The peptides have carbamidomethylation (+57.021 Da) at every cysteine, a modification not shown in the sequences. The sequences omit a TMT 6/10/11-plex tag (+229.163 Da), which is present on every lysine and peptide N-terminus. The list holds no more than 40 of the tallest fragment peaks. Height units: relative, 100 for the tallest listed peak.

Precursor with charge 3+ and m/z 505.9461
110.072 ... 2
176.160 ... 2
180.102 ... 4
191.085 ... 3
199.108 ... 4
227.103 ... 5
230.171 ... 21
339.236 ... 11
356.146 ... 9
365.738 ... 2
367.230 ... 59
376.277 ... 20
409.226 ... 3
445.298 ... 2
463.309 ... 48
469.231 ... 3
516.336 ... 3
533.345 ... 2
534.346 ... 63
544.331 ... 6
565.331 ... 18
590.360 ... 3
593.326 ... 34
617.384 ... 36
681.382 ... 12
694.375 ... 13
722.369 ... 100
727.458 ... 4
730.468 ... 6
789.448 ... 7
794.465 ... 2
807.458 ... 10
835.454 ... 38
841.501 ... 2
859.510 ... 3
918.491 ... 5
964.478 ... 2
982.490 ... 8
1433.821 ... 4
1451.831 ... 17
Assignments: 376.277 is y1, 463.309 is y2, 534.346 is y3, 681.382 is y4, 794.465 is y5, 367.230 is b1, 593.326 is b3, 722.369 is b4, 835.454 is b5, 982.490 is b6, 445.298 is y2-H2O, 516.336 is y3-H2O, 617.384 is y4-CH4SO, 730.468 is y5-CH4SO, 859.510 is y6-CH4SO, 409.226 is b5-H2O++, 918.491 is b6-CH4SO, 964.478 is b6-H2O, 339.236 is a1, 565.331 is a3, 694.375 is a4, 807.458 is a5, 199.108 is int(PQ(+0.98)-CO), 227.103 is int(PQ(+0.98)), 356.146 is int(PQ(+0.98)E), 469.231 is int(PQ(+0.98)EL), 110.072 is imm H, 230.171 is whole tag
Possible peptides:
#1 HPQ(+0.98)ELM(+15.99)ASK - very high, 98%
PTMs: deamidation on Q3 and oxidation on M6; Elemental formula: C60[13C]8H112N14[15N]2O20S; Calculated monoisotopic mass: 1514.8169 Da; Share of listed intensity explained: 91%; Cleavages seen: 7 of 8; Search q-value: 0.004; Source protein: Pyrethroid hydrolase Ces2e (Ces2e, Q8BK48)

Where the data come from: Species: Mus musculus. This study develops SICyLIA-TMT, which labels reduced and reversibly oxidized cysteines with light and heavy iodoacetamide and multiplexes samples with TMT, to quantify cysteine oxidation and protein levels together. This part measures liver tissue from leptin-deficient obese ob/ob mice and lean wild-type mice without a carrier channel, with all samples mixed in one TMT set. Liver lysed in SDS buffer with light IAA; reversible oxidations reduced with DTT and alkylated with heavy IAA; TCA precipitation, Lys-C/trypsin digestion, TMT labelling, high-pH reverse-phase fractionation, nano-LC-MS/MS on Orbitrap Fusion Lumos; MaxQuant. Sample details: strain: C57BL/6J background; material: liver; tmt channels: wild type and ob/ob mouse livers. Proteins were digested with trypsin. Instrument = Orbitrap Fusion Lumos. Processing: isotope clusters collapsed and converted to charge 1; other peaks left as measured.